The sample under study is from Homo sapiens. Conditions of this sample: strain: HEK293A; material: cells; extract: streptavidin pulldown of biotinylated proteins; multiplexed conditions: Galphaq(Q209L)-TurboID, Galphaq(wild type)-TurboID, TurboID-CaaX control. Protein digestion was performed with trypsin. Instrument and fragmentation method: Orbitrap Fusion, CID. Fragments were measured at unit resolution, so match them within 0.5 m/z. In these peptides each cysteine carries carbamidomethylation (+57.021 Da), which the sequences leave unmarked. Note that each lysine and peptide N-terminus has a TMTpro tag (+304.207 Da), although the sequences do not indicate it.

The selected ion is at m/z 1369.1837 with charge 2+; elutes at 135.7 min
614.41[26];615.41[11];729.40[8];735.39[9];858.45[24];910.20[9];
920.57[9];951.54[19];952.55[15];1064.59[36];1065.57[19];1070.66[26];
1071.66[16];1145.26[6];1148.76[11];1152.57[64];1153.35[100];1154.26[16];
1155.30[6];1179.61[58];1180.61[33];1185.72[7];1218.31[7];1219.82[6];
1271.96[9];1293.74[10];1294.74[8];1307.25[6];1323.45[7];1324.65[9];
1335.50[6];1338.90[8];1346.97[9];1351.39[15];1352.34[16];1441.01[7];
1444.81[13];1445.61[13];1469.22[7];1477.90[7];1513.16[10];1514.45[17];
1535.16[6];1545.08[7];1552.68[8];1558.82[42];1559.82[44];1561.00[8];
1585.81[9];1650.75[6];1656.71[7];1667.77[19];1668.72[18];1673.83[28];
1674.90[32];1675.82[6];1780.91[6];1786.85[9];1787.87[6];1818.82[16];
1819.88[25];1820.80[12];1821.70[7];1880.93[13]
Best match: TSQNSELN(deam)NMQDLVEDYK (95%)
Modified residues: deamidation on N8
Matched intensity: 53%
Bonds covered: 11 of 17
Organism: Homo sapiens
Observed mass: 2736.353 Da
Fragment assignments:
y2 614.41
y2 iso1 615.41
y3 729.40
b4 735.39
y4 858.45
b6 951.54
b7 1064.59
b7 iso1 1065.57
y6 1070.66
y6 iso1 1071.66
b8 1179.61
b8 iso1 1180.61
y7 1185.72
b9 1293.74
b9 iso1 1294.74
y9 1444.81
y9 iso1 1445.61
b11 1552.68
y10 1558.82
y10 iso1 1559.82
b12-NH3 1650.75
y11-NH3 1656.71
b12 1667.77
b12 iso1 1668.72
y11 1673.83
y11 iso1 1674.90
b13 1780.91
y12 1786.85
y12 iso1 1787.87